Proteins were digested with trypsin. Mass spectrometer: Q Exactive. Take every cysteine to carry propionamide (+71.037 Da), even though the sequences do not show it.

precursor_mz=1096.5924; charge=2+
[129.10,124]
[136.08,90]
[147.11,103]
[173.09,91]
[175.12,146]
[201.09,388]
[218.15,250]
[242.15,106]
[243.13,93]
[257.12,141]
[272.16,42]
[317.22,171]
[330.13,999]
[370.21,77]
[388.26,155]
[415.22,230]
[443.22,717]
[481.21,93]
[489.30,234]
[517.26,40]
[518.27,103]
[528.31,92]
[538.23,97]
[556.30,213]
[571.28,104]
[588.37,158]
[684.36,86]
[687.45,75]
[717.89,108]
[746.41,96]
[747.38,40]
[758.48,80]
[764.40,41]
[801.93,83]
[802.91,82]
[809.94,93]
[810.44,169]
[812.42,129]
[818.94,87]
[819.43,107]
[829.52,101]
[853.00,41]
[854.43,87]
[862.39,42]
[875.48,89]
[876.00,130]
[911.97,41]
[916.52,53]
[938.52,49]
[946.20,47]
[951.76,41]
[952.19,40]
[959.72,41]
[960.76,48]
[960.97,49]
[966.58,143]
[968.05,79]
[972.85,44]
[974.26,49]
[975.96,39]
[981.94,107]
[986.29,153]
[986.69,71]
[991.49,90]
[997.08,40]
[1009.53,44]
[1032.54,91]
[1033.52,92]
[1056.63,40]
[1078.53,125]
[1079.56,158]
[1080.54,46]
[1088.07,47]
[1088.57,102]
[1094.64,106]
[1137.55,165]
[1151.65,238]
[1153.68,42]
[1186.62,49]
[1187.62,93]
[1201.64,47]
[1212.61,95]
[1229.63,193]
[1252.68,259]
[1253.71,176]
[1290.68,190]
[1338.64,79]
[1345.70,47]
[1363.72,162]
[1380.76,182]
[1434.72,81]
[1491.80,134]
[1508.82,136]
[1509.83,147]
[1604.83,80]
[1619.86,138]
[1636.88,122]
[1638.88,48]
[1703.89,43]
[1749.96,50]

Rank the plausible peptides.
AEEIIQQQTGGAHAAVVTAVAK
Match confidence: 0.99
Not ruled out: none

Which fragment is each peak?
{"129.10": "y1-H2O", "147.11": "y1", "173.09": "a2", "201.09": "b2", "218.15": "y2", "242.15": "int IQ", "243.13": "int EI", "257.12": "int QQ", "272.16": "int VTA", "317.22": "y3", "330.13": "b3", "370.21": "int IQQ", "388.26": "y4", "415.22": "a4", "443.22": "b4", "489.30": "y5", "528.31": "a5", "556.30": "b5", "588.37": "y6", "684.36": "b6", "687.45": "y7", "746.41": "y16-NH3^2+", "758.48": "y8", "802.91": "b16^2+", "809.94": "y17-H2O^2+", "810.44": "y17-NH3^2+", "812.42": "b7", "818.94": "y17^2+", "829.52": "y9", "875.48": "y18^2+", "966.58": "y10", "1080.54": "b10-H2O", "1088.07": "p-NH3^2+", "1088.57": "p-NH3^2+ M+1", "1094.64": "y12", "1137.55": "b11-H2O", "1151.65": "y13", "1380.76": "y15", "1434.72": "b14", "1491.80": "y16-NH3", "1508.82": "y16", "1509.83": "y16 M+1", "1604.83": "b16", "1619.86": "y17-NH3", "1636.88": "y17", "1703.89": "b17", "1749.96": "y18"}

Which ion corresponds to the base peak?
The identity of the m/z 330.13 peak is b3: the first 3 residues (AEE), charge 1+.